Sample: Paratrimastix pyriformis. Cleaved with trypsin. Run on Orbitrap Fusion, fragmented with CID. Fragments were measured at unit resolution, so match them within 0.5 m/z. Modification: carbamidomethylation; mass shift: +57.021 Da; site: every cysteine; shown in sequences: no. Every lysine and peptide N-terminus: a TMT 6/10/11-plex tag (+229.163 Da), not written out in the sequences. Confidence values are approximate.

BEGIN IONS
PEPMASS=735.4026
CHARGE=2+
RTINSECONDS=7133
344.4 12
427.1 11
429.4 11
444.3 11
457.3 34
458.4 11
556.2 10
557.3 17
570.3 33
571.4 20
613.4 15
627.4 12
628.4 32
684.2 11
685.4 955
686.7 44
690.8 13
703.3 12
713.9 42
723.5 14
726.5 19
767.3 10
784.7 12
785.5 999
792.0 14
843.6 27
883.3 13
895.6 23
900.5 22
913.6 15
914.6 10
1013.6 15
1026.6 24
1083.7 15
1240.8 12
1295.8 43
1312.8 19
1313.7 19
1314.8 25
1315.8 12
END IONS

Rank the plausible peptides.
GGLLDPLMGPDR
Chance of being right: 99%

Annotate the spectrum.
785.5: y7+; 900.5: y8+ +D; 457.3: b3+ +GGL; 570.3: b4+ +L; 685.4: b5+ +D; 895.6: b7+ +PL; 1026.6: b8+ +M; 1083.7: b9+ +G; 1295.8: b11+ +PD; 458.4: b3+ iso1

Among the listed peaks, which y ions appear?
y7 and y8.